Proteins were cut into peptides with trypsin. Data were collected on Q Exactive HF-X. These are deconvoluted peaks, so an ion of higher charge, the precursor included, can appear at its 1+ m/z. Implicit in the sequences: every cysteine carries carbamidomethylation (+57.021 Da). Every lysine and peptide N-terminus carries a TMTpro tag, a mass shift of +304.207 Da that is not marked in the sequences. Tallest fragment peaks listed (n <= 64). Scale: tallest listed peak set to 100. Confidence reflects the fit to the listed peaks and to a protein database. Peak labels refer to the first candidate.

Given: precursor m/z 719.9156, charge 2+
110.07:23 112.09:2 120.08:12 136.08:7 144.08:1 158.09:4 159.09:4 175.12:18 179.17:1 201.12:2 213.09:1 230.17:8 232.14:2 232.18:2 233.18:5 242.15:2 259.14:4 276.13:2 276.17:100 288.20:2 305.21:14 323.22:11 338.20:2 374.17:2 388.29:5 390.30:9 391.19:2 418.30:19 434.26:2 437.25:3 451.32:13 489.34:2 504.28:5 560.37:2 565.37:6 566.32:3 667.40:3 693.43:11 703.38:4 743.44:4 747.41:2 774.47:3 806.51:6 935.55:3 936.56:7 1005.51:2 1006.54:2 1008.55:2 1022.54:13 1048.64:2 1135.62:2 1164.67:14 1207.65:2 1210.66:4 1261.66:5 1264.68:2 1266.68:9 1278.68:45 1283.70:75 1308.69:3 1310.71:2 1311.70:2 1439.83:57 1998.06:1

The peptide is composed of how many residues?
Number of residues: 9.

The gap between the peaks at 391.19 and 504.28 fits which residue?
The gap amounts to 113.09; the matching residue is leucine or isoleucine (L/I) at residue mass 113.08.

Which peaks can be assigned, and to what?
175.12 [y1 +R]; 276.17 [y2 +T]; 391.19 [y3 +D]; 504.28 [y4 +L]; 418.30 [b1 +I]; 565.37 [b2 +F]; 693.43 [b3 +Q]; 806.51 [b4 +L]; 935.55 [b5 +E]; 1048.64 [b6 +L]; 158.09 [y1-NH3]; 259.14 [y2-NH3]; 374.17 [y3-NH3]; 390.30 [a1]; 112.09 [imm. R-NH3]; 120.08 [imm. F]; 305.21 [intact tag]

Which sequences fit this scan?
1) IFQLELDTR [secure, 99%]

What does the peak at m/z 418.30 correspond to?
m/z 418.30, ion b1, the first residue (I), charge 1+.

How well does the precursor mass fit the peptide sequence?
We calculate m/z 719.9149, so the error is +1.0 ppm.